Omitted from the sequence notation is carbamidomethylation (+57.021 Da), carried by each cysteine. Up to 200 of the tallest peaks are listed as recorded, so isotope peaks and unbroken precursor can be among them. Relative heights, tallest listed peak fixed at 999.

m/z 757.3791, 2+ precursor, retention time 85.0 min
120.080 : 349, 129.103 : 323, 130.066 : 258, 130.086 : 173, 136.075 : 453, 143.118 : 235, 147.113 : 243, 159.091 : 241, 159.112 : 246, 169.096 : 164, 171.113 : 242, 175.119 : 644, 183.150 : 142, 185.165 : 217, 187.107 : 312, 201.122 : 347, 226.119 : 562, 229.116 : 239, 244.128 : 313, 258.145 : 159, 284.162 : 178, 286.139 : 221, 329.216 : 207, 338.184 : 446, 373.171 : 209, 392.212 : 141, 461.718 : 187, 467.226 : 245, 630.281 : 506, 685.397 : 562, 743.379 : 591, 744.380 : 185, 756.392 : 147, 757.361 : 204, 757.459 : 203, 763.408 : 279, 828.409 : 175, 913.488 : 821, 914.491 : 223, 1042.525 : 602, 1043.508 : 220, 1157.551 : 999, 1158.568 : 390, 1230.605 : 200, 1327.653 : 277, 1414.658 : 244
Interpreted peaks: 175.119 is y1 +R, 338.184 is y2 +Y, 467.226 is y3 +E, 630.281 is y4 +Y, 743.379 is y5 +L, 913.488 is y7 +GL, 1042.525 is y8 +E, 1157.551 is y9 +D, 1327.653 is y11 +GL, 1414.658 is y12 +S, 187.107 is b2 +VS, 244.128 is b3 +G, 169.096 is b2-H2O, 226.119 is b3-H2O, 159.112 is a2, 143.118 is GL-CO internal, 171.113 is GL internal, 201.122 is LD-CO internal, 229.116 is LD internal, 258.145 is SGL internal, 286.139 is GLD internal, 373.171 is SGLD internal, 136.075 is immonium Y, 744.380 is y5 M+1, 914.491 is y7 M+1
Likeliest peptide: VSGLDEGLLYEYR
Confidence: 99%
Not ruled out: none found
PTMs: none
Molecular formula: C68H104N16O23
Precursor mass error: -1.6 ppm
Explained intensity: 65%
Species: Rattus norvegicus
Measured neutral mass: 1512.744 Da

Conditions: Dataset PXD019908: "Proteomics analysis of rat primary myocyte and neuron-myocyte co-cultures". Organism: Rattus norvegicus. Recorded for this sample: material: neonatal cardiomyocyte and sympathetic neuron co-culture cells; treatment: co-culture with sympathetic stellate neurons. Peptides were generated by digestion with trypsin. Acquisition was done on Q Exactive.